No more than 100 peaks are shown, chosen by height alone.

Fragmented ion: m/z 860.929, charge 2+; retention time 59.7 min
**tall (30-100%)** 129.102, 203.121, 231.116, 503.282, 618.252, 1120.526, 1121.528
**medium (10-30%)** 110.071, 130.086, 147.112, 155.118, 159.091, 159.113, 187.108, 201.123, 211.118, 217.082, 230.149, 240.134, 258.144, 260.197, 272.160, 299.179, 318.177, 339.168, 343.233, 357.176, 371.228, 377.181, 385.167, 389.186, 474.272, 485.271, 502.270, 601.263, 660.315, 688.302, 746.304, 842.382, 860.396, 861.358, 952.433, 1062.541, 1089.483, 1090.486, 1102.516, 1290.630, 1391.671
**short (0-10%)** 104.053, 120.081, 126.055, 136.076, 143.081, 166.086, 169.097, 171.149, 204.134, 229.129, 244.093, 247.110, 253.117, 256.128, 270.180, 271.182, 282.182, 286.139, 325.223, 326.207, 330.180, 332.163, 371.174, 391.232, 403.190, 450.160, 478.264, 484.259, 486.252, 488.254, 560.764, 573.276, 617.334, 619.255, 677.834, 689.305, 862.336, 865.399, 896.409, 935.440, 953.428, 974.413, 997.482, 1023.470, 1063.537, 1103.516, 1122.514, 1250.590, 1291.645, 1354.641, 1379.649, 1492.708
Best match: VMVTGLPASGSW[Dioxidation]QDLK - high
Modifications: dioxidation on W12
Chemical formula: C75H121N19O25S
Theoretical neutral mass: 1719.8502 Da
Cleavages seen: 11 of 15
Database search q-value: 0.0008
Protein match: LD40489p (SF2, Q9V3W7)
Order taken from the database: V1-M2, G10-W12, Q13-D14
Fragment matches:
m/z 1120.526: y10
m/z 1121.528: y10 iso1
m/z 129.102: y1-H2O
m/z 231.116: b2
m/z 203.121: a2
m/z 503.282: y4
m/z 618.252: int(PASGSW[Dioxidation])
m/z 371.228: int(VTGL)
m/z 258.144: int(VTG)
m/z 147.112: y1
m/z 272.160: int(TGL)
m/z 1290.630: y12
m/z 952.433: y8
m/z 240.134: int(VTG-H2O)
m/z 1102.516: y10-H2O
m/z 389.186: int(MVTG)
m/z 357.176: int(QDL)
m/z 130.086: y1-NH3
m/z 1391.671: y13
m/z 159.091: W immonium
m/z 485.271: y4-H2O
m/z 260.197: y2
m/z 486.252: y4-NH3
m/z 256.128: int(PAS)
m/z 1103.516: y10-H2O iso1
m/z 865.399: y7
m/z 1023.470: y9
m/z 282.182: int(LPA)
m/z 619.255: int(PASGSW[Dioxidation]) iso1
m/z 560.764: y10++
m/z 488.254: b5
m/z 450.160: int(SGSW[Dioxidation])
m/z 104.053: M immonium
m/z 332.163: int(MVT)
m/z 330.180: b3
m/z 953.428: y8 iso1

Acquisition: Source organism: Drosophila melanogaster. Protease used: trypsin. Fragment spectra were generated by HCD and measured on Q Exactive.